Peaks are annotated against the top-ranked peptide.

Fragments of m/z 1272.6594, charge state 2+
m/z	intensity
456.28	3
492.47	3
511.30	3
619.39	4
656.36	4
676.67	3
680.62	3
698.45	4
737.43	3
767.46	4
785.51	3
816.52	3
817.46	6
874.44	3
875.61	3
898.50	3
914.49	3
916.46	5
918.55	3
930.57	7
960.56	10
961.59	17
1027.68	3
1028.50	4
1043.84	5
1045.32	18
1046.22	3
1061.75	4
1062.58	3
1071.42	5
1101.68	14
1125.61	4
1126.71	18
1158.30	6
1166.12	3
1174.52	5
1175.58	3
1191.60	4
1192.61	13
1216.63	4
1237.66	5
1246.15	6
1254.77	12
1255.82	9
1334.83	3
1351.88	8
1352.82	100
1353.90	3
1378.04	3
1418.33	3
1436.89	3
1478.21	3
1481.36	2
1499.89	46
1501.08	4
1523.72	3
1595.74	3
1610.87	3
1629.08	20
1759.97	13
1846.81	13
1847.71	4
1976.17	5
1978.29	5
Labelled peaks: y7 at 817.46; y8 +I at 930.57; y10 +PV at 1126.71; y12 +PE at 1352.82; y13 +F at 1499.89; y14 +E at 1629.08; y15 +M at 1759.97; y17 +ES at 1976.17; y18^2 +L at 1045.32; y19^2 +I at 1101.68; y20^2 +I at 1158.30; b4 at 456.28; b6 +LE at 698.45; b7 +S at 785.51; b8 +M at 916.46; b10 +EF at 1192.61; y11-H2O at 1237.66; y12-H2O at 1334.83; y14-H2O at 1610.87; b7-H2O at 767.46; b8-H2O at 898.50; b9-NH3 at 1028.50; b10-H2O at 1174.52; y16 or b16-H2O at 1846.81; y12 M+1 at 1353.90; y13 M+1 at 1501.08
Best match: NDIILESMEFPEPVIHLSVEPK(+8.01)
Chance of being right: 0.99
Alternatives: -
Formula: C109[13C]6H182N24[15N]2O36S | Monoisotopic mass: 2543.3073 Da | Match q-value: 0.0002 | Organism: Staphylococcus aureus | Observed mass: 2543.304 Da

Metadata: Species of origin: Staphylococcus aureus subsp. aureus str. Newman. Sample conditions: strain: Newman; material: cells; medium: chemically defined medium without methionine; treatment: methionine addition after methionine deprivation; dose: 10 mM methionine. The digesting enzyme was trypsin. Low-resolution MS/MS; allow 0.5 m/z on fragment masses.